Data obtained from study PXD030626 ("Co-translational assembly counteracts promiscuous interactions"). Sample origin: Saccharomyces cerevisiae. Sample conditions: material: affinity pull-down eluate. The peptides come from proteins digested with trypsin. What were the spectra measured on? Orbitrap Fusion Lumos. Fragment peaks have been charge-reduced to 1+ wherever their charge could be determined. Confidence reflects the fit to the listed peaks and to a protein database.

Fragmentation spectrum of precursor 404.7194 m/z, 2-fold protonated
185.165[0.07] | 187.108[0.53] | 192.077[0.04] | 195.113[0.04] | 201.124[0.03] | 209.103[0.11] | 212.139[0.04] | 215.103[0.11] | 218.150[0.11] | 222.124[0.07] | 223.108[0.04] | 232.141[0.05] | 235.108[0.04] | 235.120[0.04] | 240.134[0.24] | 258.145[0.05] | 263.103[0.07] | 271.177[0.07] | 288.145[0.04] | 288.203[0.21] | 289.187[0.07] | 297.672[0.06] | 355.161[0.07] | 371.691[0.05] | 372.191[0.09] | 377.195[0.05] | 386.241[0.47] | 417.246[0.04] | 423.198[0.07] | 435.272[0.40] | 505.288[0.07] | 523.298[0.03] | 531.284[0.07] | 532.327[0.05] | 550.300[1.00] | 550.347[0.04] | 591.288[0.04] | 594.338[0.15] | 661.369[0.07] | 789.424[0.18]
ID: DVAHPAAK (prob. 99%)
Chemical formula: C35H57N11O11 | Theoretical neutral mass: 807.4239 Da | Precursor error: +0.4 ppm | Intensity explained: 41% | Bond coverage: 5 of 7 | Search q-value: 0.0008 | Taxon: Saccharomyces cerevisiae | Measured neutral mass: 807.424 Da | Residues whose order the peaks leave open: D1-V2, A7-K8
Peak assignments:
187.108,a2
386.241,y4
240.134,int. PAA
594.338,y6
218.150,y2
215.103,b2
289.187,y3
271.177,y3-H2O
423.198,b4
297.672,y6++
258.145,a3
377.195,int. AHPA
591.288,b6
523.298,y5
201.124,y2-NH3